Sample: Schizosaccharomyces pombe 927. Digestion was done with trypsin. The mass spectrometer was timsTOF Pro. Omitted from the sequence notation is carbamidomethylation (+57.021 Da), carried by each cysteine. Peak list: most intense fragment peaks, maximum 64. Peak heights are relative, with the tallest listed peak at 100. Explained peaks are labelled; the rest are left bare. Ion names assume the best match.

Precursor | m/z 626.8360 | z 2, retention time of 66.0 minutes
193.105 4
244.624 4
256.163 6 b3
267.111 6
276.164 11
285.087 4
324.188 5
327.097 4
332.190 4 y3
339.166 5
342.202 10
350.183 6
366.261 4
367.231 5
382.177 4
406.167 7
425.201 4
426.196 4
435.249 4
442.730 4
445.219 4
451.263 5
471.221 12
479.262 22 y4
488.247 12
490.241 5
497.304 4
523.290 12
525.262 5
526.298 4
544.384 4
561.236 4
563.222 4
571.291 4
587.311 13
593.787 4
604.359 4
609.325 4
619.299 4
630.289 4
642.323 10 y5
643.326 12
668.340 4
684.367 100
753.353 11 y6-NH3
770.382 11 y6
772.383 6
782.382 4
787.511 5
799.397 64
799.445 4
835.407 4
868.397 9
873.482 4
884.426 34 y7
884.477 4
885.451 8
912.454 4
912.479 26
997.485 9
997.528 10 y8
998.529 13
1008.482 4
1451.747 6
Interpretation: AALLNQYFANK
Confidence: very high, 99%
Cleavages seen: 6 of 10
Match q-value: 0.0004
Source protein: Probable glutamate--tRNA ligase, cytoplasmic (gus1, O13775)
Protein positions: 226-236
Protein's organism: Schizosaccharomyces pombe
Likely interfering peptide: EVLIDPVPDTR (2+), giving y2 276.16, b3 342.20, y4 488.25, y5 587.31, y6 684.37, y7 799.40, y8 912.48